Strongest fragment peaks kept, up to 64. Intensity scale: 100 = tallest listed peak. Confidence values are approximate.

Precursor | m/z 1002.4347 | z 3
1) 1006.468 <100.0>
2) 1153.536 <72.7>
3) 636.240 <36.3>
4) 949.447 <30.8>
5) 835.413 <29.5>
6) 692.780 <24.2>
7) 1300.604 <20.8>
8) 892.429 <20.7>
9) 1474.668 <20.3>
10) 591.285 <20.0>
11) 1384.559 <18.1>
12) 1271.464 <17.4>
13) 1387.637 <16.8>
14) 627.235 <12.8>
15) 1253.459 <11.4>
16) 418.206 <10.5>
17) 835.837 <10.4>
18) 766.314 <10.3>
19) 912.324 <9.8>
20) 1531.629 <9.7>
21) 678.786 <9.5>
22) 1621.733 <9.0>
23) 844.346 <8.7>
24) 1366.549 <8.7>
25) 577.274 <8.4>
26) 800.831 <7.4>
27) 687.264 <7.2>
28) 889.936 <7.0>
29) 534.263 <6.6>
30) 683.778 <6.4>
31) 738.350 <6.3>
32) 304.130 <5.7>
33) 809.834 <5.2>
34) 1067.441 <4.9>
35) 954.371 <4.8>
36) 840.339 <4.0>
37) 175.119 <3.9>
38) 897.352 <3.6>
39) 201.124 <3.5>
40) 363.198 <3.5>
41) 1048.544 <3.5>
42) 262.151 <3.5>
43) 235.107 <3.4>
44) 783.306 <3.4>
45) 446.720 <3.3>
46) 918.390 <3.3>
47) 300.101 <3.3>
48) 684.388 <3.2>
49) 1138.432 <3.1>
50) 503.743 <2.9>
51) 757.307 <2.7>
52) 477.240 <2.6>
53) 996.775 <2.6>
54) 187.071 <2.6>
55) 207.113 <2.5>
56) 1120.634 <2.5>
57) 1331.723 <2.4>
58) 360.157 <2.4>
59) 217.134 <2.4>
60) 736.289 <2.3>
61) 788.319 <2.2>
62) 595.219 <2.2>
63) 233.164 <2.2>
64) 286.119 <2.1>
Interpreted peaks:
ion	m/z
y(1)+ +R	175.119
y(2)+ +S	262.151
y(3)+ +T	363.198
y(4)+ +N	477.240
y(5)+ +G	534.263
y(6)+ +G	591.285
y(7)+ +F	738.350
y(8)+ +P	835.413
y(8)++	418.206
y(9)+ +G	892.429
y(9)++	446.720
y(10)+ +G	949.447
y(11)+ +G	1006.468
y(11)++	503.743
y(12)+ +F	1153.536
y(12)++	577.274
y(13)+ +F	1300.604
y(14)+ +S	1387.637
y(15)+ +S	1474.668
y(16)+ +F	1621.733
b(2)+ +EG	187.071
b(11)+	912.324
b(14)+ +PFD	1271.464
b(14)++	636.240
b(15)+ +I	1384.559
b(15)++	692.780
b(16)+ +F	1531.629
b(16)++	766.314
b(17)++ +S	809.834
b(3)-H2O+	300.101
b(13)-H2O+	1138.432
b(14)-H2O+	1253.459
b(14)-H2O++	627.235
b(15)-H2O+	1366.549
b(15)-H2O++	683.778
b(16)-H2O++	757.307
b(17)-H2O++	800.831
b(18)-H2O++	844.346
int. FS-CO	207.113
int. FS	235.107
int. DPF	360.157
First choice: EGMGGGGGGHDPFDIFSSFFGGGPFGGNTSR
Certainty: very high
Monoisotopic mass: 3004.2835 Da
Mass error: -0.4 ppm
Explained intensity: 86%
Backbone bonds with an ion: 19 of 30
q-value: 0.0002
Neutral mass: 3004.282 Da
Order taken from the database: E1-G2, M3-D11, P12-D14

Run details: The sample comes from Arabidopsis thaliana. Experimental condition: material: cell suspension culture; extract: GSrhino affinity purification, on-bead digest. The peptides come from proteins digested with trypsin. Spectrometer: Q Exactive.